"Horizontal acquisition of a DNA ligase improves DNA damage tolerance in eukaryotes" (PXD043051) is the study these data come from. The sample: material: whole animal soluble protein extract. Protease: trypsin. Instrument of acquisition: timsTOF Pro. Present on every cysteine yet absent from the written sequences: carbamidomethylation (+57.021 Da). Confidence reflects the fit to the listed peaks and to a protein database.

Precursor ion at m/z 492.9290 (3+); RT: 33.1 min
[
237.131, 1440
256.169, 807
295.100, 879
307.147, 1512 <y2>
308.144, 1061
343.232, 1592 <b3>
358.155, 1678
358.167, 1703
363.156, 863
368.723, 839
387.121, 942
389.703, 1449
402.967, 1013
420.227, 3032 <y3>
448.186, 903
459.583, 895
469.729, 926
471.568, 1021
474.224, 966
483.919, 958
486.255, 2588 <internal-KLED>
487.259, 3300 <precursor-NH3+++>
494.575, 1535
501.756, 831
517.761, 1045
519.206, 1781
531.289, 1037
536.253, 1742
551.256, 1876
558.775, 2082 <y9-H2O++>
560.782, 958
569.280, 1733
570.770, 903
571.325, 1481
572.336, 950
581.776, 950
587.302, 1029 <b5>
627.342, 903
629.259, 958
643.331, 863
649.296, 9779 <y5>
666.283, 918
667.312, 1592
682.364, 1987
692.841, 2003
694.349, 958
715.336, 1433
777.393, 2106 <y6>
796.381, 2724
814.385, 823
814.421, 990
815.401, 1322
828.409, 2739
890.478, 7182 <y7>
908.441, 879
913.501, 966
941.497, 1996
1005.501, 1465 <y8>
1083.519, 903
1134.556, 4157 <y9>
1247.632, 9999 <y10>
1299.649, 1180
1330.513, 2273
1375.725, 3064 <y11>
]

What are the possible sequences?
TKLEDLKNDICK [almost certain, 99%]